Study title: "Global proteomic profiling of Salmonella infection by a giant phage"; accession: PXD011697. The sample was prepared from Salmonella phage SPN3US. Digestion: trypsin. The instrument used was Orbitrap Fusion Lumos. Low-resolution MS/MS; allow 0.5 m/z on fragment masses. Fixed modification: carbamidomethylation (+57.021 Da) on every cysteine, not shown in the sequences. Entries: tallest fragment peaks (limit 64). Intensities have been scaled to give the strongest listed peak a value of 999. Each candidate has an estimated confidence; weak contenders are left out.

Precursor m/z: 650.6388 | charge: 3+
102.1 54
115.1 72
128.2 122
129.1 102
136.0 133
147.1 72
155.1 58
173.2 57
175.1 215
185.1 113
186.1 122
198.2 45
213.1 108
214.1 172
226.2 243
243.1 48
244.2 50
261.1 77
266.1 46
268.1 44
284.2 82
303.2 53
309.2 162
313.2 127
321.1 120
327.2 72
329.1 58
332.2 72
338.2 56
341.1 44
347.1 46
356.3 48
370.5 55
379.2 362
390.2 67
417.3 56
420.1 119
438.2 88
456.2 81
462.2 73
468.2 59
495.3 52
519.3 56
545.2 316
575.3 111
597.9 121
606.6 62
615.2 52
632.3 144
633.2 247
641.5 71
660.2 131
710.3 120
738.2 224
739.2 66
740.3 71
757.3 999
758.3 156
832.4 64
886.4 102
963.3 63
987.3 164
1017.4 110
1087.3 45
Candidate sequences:
  DKW(+31.99)LYPQTEPDQQNR: 0.90
Elemental formula: C84H124N24O30
Precursor error: +1.6 ppm
Backbone bonds with an ion: 11 of 14
Precursor neutral mass: 1948.895 Da
Annotation:
102.1 54 unknown
115.1 72 unknown
128.2 122 unknown
129.1 102 unknown
136.0 133 immonium Y
147.1 72 unknown
155.1 58 unknown
173.2 57 unknown
175.1 215 y1
185.1 113 unknown
186.1 122 unknown
198.2 45 unknown
213.1 108 unknown
214.1 172 unknown
226.2 243 unknown
243.1 48 unknown
244.2 50 b2
261.1 77 unknown
266.1 46 unknown
268.1 44 unknown
284.2 82 unknown
303.2 53 unknown
309.2 162 unknown
313.2 127 unknown
321.1 120 unknown
327.2 72 unknown
329.1 58 unknown
332.2 72 unknown
338.2 56 unknown
341.1 44 unknown
347.1 46 unknown
356.3 48 unknown
370.5 55 unknown
379.2 362 y6(2+)
390.2 67 unknown
417.3 56 y3
420.1 119 unknown
438.2 88 unknown
456.2 81 unknown
462.2 73 b3
468.2 59 unknown
495.3 52 unknown
519.3 56 unknown
545.2 316 y4
575.3 111 b4
597.9 121 unknown
606.6 62 unknown
615.2 52 unknown
632.3 144 unknown
633.2 247 unknown
641.5 71 unknown
660.2 131 y5
710.3 120 a5
738.2 224 b5
739.2 66 unknown
740.3 71 y6-NH3
757.3 999 y6
758.3 156 y6 iso1
832.4 64 unknown
886.4 102 y7
963.3 63 b7
987.3 164 y8
1017.4 110 unknown
1087.3 45 unknown